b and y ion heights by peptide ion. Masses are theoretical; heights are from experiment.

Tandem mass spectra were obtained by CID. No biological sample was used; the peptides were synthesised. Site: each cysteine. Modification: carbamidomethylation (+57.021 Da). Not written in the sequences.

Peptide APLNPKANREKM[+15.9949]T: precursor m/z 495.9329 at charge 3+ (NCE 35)
169.097 39 b2
267.101 20 y2
282.181 20 b3
396.224 78 b4
433.213 20 y7^2
481.780 39 b9^2
546.301 568 b10^2
602.809 490 y10^2
610.349 353 b11^2
659.351 999 y11^2
683.867 39 b12^2
692.409 20 b7
707.877 294 y12^2

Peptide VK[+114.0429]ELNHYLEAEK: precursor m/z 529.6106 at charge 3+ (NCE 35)
276.155 30 y2
342.214 140 b2
347.193 300 y3
376.695 30 y6^2
418.225 579 b6^2
445.224 380 y7^2
471.256 190 b3
476.235 280 y4
499.756 440 b7^2
502.246 140 y8^2
556.298 170 b8^2
558.788 210 y9^2
584.340 80 b4
589.319 799 y5
620.820 210 b9^2
623.309 999 y10^2
656.338 280 b10^2
698.383 220 b5
720.859 180 b11^2
744.378 450 y11^2
752.383 679 y6
835.442 90 b6
889.441 50 y7
998.505 20 b7
1003.484 10 y8
1111.589 10 b8
1240.632 10 b9

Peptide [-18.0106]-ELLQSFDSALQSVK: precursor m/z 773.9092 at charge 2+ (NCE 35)
246.181 20 y2
333.213 320 y3
338.207 140 b3
461.272 300 y4
466.266 310 b4
553.298 220 b5
574.356 280 y5
605.309 410 y11^2
645.393 170 y6
661.851 180 y12^2
700.366 100 b6
732.425 300 y7
815.393 130 b7
847.452 999 y8
902.425 130 b8
973.463 130 b9
994.520 300 y9
1081.552 679 y10
1086.547 410 b10
1209.611 10 y11
1214.605 90 b11
1301.637 60 b12
1400.706 50 b13

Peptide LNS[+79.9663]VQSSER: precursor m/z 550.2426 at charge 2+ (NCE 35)
175.119 60 y1
228.134 230 b2
303.646 20 y5^2
304.162 70 y2
353.180 10 y6^2
391.194 200 y3
395.133 100 b3
436.679 20 y7^2
478.226 719 y4
493.701 310 y8^2
494.201 50 b4
606.284 999 y5
622.260 170 b5
705.353 190 y6
709.292 30 b6
796.324 20 b7
872.351 310 y7
925.366 30 b8
986.394 30 y8

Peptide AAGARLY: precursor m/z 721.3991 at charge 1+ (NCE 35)
271.140 100 b4
295.165 20 y2
427.241 999 b5
451.266 50 y3
522.303 80 y4
540.325 440 b6
579.325 80 y5
650.362 50 y6

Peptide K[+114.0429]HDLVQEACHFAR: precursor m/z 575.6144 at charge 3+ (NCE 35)
175.119 60 y1
197.116 20 y3^2
246.156 140 y2
248.119 70 b3^2
265.645 240 y4^2
304.661 40 b4^2
345.661 190 y5^2
354.195 110 b5^2
380.204 370 b2
381.179 390 y6^2
393.224 390 y3
418.225 190 b6^2
445.701 140 y7^2
482.746 180 b7^2
495.231 330 b3
509.730 360 y8^2
518.265 300 b8^2
530.283 659 y4
559.264 250 y9^2
598.280 60 b9^2
608.315 160 b4
615.806 220 y10^2
666.809 210 b10^2
673.320 999 y11^2
690.314 769 y5
707.383 460 b5
740.344 170 b11^2
741.849 619 y12^2
761.351 490 y6
775.862 230 b12^2
835.442 130 b6
890.394 380 y7
964.485 130 b7
1018.452 150 y8
1035.522 80 b8
1117.521 20 y9
1195.552 50 b9

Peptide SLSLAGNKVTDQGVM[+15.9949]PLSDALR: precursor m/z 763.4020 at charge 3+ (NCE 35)
288.203 30 y2
359.240 60 y3
386.222 120 y7^2
401.239 20 b4
435.756 30 b9^2
459.739 350 y8^2
472.277 60 b5
474.267 70 y4
486.280 20 b10^2
509.273 60 y9^2
529.298 20 b6
537.784 60 y10^2
543.793 30 b11^2
561.299 180 y5
601.814 160 y11^2
607.822 90 b12^2
636.333 230 b13^2
643.341 50 b7
659.327 150 y12^2
674.383 60 y6
685.867 589 b14^2
709.851 80 y13^2
771.436 999 y7
807.911 20 b16^2
823.433 40 y15^2
864.453 110 b17^2
870.504 130 b9
880.454 70 y16^2
907.969 30 b18^2
908.965 230 y17^2
918.471 759 y8
944.483 270 y18^2
965.483 40 b19^2
971.552 90 b10
1001.002 70 b20^2
1017.540 60 y9
1044.541 290 y20^2
1057.544 110 b21^2
1074.561 110 y10
1086.579 80 b11
1101.083 10 y21^2
1202.620 20 y11
1214.638 80 b12
1271.659 50 b13
1370.727 90 b14
1517.763 40 y14

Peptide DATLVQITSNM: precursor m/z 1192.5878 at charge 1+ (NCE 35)
401.203 30 b4
452.181 40 y4
500.271 130 b5
565.265 50 y5
628.330 210 b6
693.324 340 y6
741.414 999 b7
792.392 80 y7
842.462 689 b8
905.476 50 y8
929.494 450 b9
1006.524 70 y9
1043.537 529 b10
1077.561 40 y10

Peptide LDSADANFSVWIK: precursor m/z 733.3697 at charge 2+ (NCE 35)
229.118 123 b2
260.197 184 y2
316.150 108 b3
387.187 46 b4
390.226 61 y6^2
446.276 999 y3
447.248 200 y7^2
502.214 323 b5
540.280 123 y9^2
545.345 492 y4
573.251 230 b6
575.798 108 y10^2
619.314 876 y11^2
632.377 830 y5
676.828 261 y12^2
687.294 353 b7
779.445 599 y6
834.363 292 b8
893.488 968 y7
921.395 184 b9
964.525 630 y8
1020.463 323 b10
1079.552 938 y9
1150.589 292 y10
1206.543 230 b11
1237.621 353 y11
1319.627 292 b12
1352.648 61 y12